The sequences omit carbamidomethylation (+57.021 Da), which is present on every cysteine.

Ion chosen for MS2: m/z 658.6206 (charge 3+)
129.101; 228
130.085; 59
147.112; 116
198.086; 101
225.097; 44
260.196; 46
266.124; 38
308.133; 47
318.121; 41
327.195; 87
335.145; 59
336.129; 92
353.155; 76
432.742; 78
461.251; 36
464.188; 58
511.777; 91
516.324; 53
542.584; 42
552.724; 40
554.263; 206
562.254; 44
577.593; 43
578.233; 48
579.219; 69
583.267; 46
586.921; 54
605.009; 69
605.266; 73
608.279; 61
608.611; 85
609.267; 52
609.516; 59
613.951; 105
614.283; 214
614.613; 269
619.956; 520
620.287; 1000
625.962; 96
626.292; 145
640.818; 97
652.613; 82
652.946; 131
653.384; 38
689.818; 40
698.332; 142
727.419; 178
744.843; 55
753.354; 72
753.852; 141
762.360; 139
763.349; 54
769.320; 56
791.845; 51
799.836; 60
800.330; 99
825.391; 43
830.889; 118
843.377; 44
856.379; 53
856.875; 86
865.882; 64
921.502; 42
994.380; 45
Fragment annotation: 147.112 (y(1)), 260.196 (y(2)), 825.391 (y(7)), 586.921 (y(15) 3+), 353.155 (b(3)), 129.101 (y(1)-H2O), 130.085 (y(1)-NH3), 727.419 (y(7)-H3PO4), 432.742 (y(8)-H3PO4 2+), 921.502 (y(9)-H3PO4), 461.251 (y(9)-H3PO4 2+), 511.777 (y(10)-H3PO4 2+), 640.818 (y(12)-H3PO4 2+), 698.332 (y(13)-H3PO4 2+), 762.360 (y(14)-H3PO4 2+), 830.889 (y(15)-H3PO4 2+), 198.086 (b(2)-H2O), 335.145 (b(3)-H2O), 336.129 (b(3)-NH3), 464.188 (b(4)-NH3), 578.233 (b(5)-H2O), 579.219 (b(5)-NH3), 994.380 (b(9)-H2O), 625.962 (precursor-H3PO4 3+), 652.613 (precursor-H2O 3+), 652.946 (precursor-NH3 3+), 626.292 (precursor-H3PO4 3+ isotope)
Rank 1: QSHQDEETGHGQRGS(+79.97)IK
Probability: 99%
Formula: C75H121N28O33P
Calculated monoisotopic mass: 1972.8388 Da
Precursor error: +0.6 ppm
Explained intensity: 37%
Bonds covered: 5 of 16
From protein: Sarcoplasmic reticulum histidine-rich calcium-binding protein (HRC, P23327)
Position in protein: 443-459
Organism: Homo sapiens
Measured neutral mass: 1972.840 Da
Residues the ladder does not order: Q1-S2, Q4-H10, G11-S15

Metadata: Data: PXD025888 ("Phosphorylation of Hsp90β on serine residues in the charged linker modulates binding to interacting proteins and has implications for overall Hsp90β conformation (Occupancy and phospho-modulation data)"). The sample material stems from Homo sapiens. Data were collected on Orbitrap Fusion.